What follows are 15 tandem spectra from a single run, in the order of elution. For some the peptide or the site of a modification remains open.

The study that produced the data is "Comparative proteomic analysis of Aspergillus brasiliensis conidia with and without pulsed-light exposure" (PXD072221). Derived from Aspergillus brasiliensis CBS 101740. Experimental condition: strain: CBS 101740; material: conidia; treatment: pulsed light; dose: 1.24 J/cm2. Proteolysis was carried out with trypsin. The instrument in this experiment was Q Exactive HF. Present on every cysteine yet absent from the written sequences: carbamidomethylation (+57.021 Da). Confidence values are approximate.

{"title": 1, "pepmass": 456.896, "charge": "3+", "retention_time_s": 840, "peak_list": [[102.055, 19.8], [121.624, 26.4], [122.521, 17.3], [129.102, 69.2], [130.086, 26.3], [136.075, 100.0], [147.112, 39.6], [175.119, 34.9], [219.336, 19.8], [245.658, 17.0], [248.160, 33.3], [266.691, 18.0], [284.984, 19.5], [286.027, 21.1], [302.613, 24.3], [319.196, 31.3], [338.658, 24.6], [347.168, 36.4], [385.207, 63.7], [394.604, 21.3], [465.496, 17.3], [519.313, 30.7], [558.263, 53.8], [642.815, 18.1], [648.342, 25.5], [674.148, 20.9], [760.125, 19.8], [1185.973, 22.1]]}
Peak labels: 102.06 imm(E); 129.10 y1-H2O; 130.09 y1-NH3; 136.08 imm(Y); 147.11 y1; 248.16 y2; 319.20 y3; 519.31 y5; 558.26 b5
Possible sequences:
  SARENYESIATK	fairly high, 90%

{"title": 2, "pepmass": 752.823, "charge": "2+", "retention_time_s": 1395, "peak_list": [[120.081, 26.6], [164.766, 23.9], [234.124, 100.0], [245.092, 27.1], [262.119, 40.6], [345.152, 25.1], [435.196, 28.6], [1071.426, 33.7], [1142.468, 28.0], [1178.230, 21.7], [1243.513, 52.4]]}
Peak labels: 120.08 imm(F); 234.12 a2; 245.09 b2-NH3; 262.12 b2; 345.15 b3-H2O; 435.20 y3; 1071.43 y8; 1142.47 y9; 1243.51 y10
Possible sequences:
  NFTASEQEYCQK	fairly high, 90%

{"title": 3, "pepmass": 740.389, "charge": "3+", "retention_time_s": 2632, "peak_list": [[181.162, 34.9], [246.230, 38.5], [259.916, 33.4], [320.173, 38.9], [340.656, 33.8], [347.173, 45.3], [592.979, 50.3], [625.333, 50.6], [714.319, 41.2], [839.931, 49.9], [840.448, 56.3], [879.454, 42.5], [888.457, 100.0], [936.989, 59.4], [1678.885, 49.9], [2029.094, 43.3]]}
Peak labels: 347.17 b3; 839.93 y15++; 879.45 y16-H2O++; 888.46 y16++; 936.99 y17++; 1678.89 y15
Possible sequences:
  QFAPPPDDTPELQNARPVVK	low, 60%

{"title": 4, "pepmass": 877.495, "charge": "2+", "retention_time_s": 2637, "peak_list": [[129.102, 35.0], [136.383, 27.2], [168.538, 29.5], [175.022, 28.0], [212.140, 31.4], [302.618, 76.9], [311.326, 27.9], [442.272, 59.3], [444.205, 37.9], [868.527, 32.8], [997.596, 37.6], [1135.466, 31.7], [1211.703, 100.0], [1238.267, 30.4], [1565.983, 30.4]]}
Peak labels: 442.27 y4; 444.21 b4; 868.53 y8; 1211.70 y11
Possible sequences:
  TVQDVTLEANIKPGLR	fairly high, 90%

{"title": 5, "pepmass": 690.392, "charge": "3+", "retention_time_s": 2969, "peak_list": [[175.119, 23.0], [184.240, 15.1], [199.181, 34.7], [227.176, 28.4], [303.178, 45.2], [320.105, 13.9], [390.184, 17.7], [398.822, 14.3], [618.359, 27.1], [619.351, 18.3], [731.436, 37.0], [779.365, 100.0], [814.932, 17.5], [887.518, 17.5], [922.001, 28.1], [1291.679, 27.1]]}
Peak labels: 175.12 y1; 199.18 a2; 227.18 b2; 618.36 y5; 731.44 y6; 814.93 y15++; 887.52 y8; 922.00 y17++; 1291.68 y12
Possible sequences:
  IITITHVDTSTGVLSDIKR	fairly high, 90%

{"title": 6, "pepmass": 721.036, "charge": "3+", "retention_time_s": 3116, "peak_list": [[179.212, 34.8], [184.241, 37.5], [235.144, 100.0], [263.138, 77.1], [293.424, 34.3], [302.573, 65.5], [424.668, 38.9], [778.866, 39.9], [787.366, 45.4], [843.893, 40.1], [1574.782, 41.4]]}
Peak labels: 235.14 a2; 263.14 b2; 778.87 y15-NH3++; 787.37 y15++; 843.89 y16++
Possible sequences:
  VYVLISSTGADKNSSFGYPR	low, 60%

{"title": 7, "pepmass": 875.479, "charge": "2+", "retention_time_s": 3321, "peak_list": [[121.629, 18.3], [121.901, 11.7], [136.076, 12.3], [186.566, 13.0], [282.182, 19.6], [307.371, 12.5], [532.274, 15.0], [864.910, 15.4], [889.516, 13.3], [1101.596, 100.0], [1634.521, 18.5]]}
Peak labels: 136.08 imm(Y); 282.18 b3-H2O; 532.27 b5-H2O; 889.52 y7; 1101.60 y9
Possible sequences:
  LSVYSVPDLQRPTFK	low, 60%

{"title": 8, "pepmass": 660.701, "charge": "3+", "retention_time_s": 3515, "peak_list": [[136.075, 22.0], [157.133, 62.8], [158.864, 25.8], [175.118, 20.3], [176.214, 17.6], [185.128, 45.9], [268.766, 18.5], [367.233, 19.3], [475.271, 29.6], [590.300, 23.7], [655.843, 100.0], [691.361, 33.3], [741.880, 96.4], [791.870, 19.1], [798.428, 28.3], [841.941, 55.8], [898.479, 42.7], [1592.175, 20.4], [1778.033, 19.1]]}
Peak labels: 157.13 a2; 175.12 y1; 185.13 b2; 367.23 b4-H2O; 475.27 y4; 590.30 y5; 655.84 y13++; 691.36 y14++; 741.88 y15++; 798.43 y16++; 841.94 y17++; 898.48 y18++
Possible sequences:
  AILSLTAPGAVIAPDDSGRR	fairly high, 90%

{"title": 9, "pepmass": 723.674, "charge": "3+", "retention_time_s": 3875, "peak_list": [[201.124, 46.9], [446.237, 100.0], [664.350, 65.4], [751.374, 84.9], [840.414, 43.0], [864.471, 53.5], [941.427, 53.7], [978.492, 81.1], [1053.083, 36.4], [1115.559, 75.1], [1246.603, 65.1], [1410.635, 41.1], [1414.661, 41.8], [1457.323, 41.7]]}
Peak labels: 201.12 int SI; 446.24 y4; 664.35 y6; 751.37 y7; 840.41 y15++; 864.47 y8; 941.43 y17++; 978.49 y9; 1115.56 y10; 1246.60 y11
Possible sequences:
  SSISDAAQYMHNLSFAPSSR	fairly high, 90%

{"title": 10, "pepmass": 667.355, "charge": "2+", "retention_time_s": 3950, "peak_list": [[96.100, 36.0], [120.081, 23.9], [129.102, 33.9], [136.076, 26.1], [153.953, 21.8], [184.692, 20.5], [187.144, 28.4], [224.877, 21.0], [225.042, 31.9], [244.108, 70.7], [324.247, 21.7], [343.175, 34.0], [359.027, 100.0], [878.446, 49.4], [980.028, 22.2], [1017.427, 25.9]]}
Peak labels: 129.10 y1-H2O; 136.08 imm(Y); 244.11 b2; 343.18 b3; 878.45 y8
Possible sequences:
  GWVIPAYTMAPK	fairly high, 90%

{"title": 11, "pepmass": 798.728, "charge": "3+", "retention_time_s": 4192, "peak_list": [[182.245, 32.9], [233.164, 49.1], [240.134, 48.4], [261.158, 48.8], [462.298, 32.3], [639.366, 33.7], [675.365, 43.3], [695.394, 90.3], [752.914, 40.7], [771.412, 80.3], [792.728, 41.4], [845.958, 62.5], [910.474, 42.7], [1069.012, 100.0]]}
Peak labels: 240.13 b2-H2O; 695.39 y12++; 752.91 y13++; 792.73 p-H2O+++; 845.96 y14++; 910.47 y15++; 1069.01 y18++
Possible sequences:
  EKSDDEWDIGNLSFTLVNRR	fairly high, 90%

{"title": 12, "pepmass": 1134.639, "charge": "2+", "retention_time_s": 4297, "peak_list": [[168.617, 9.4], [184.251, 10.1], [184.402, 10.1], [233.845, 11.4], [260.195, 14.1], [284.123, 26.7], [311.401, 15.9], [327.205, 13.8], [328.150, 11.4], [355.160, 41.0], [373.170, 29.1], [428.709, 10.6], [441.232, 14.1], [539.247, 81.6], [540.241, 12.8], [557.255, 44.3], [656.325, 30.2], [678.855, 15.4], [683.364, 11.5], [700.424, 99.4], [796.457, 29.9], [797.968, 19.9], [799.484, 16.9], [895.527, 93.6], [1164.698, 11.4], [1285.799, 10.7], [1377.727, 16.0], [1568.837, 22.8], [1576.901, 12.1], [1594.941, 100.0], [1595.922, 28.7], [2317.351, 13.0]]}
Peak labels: 260.20 y2; 284.12 b3-H2O; 328.15 int PET; 355.16 b4-H2O; 373.17 b4; 441.23 int PETL; 557.26 b6-H2O; 656.33 b7-H2O; 678.86 b13++; 683.36 int PTKEQV; 700.42 y6; 797.97 y14++; 799.48 y7; 1568.84 b15; 1576.90 y14-H2O; 1594.94 y14
Possible sequences:
  (ac)-ASTATTVPTKEQVLVPETLLK	fairly high, 90%

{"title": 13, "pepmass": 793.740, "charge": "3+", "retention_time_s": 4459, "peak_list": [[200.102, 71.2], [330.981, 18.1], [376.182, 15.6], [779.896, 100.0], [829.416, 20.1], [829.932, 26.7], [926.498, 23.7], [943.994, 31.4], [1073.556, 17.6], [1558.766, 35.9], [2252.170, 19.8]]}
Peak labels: 200.10 b2; 376.18 int FLD; 779.90 y14++; 829.42 y15++; 926.50 y8; 1073.56 y9; 1558.77 y14
Possible sequences:
  AQFFLDVPSGPFFGFNRPHAK	low, 60%

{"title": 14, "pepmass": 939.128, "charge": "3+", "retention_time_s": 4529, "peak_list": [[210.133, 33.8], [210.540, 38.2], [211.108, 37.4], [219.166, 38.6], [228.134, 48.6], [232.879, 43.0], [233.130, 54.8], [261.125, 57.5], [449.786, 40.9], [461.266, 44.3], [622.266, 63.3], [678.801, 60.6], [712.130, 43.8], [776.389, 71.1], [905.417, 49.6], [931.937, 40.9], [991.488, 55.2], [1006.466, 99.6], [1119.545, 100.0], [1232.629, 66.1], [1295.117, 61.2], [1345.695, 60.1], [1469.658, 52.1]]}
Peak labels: 211.11 b2-NH3; 228.13 b2; 461.27 y4; 776.39 y7; 905.42 y8; 991.49 y17++; 1006.47 y9; 1119.55 y10; 1232.63 y11; 1345.70 y12
Possible sequences:
  INPYMTNPCHIELILTEGEESVQK	fairly high, 90%

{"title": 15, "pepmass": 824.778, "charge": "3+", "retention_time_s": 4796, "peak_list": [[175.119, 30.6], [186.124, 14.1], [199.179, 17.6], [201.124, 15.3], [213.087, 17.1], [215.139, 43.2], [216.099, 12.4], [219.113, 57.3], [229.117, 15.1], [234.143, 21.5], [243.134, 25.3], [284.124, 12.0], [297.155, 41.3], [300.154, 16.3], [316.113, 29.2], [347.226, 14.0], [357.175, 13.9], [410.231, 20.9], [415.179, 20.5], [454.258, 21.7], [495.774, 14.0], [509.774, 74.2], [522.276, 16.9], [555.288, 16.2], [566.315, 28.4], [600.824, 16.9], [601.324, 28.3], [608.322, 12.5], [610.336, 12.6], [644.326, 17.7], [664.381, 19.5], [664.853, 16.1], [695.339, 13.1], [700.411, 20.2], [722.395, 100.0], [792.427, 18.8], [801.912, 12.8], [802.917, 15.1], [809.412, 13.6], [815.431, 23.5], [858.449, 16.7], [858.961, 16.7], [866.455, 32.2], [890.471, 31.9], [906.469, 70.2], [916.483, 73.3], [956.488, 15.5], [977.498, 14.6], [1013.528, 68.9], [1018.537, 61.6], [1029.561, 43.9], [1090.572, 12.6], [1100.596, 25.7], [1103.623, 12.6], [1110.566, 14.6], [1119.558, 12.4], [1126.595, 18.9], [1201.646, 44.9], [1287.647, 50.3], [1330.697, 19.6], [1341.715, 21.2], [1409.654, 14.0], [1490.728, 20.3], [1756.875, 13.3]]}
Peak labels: 201.12 int SL; 215.14 y4-NH3++; 216.10 int SQ; 234.14 y2; 297.16 int PAQ; 347.23 y3; 357.18 int DAAV; 410.23 b7++; 509.77 b9++; 522.28 b4; 555.29 y10-NH3++; 566.32 b10++; 600.82 b11-H2O++; 601.32 b11-NH3++; 664.85 b12-H2O++; 722.40 b6; 866.46 y8; 890.47 b8; 1013.53 y9; 1018.54 b9; 1126.60 y10; 1201.65 b11-NH3; 1341.72 y12
Possible sequences:
  RIHDSLPAQISQIFYDAAVISK	high, 99%
Probably mixed in: FAVETAITDVINAQR, charge 2, m/z 824.44; its peaks: 175.12 y1; 219.11 b2; 700.41 y6; 815.43 y7; 916.48 y8; 1029.56 y9; 1100.60 y10; 1330.70 y12